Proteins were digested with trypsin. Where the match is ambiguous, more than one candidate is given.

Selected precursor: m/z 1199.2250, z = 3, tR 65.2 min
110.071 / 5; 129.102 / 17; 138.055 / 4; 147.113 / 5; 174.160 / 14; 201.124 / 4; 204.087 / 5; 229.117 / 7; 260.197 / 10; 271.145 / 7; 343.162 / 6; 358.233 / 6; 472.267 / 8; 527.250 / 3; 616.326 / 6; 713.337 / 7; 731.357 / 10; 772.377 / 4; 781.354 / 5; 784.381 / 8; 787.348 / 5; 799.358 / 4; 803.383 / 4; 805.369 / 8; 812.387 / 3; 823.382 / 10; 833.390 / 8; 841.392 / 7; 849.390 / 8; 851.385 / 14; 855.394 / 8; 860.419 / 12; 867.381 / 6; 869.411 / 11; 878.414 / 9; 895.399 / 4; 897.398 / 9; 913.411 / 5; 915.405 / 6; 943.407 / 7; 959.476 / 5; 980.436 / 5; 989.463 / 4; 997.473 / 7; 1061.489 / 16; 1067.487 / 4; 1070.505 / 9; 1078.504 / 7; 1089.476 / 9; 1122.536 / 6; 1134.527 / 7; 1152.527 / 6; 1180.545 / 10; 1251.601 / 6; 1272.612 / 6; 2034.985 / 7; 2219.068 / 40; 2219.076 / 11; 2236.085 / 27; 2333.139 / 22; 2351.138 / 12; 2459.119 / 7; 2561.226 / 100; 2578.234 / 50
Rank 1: unidentified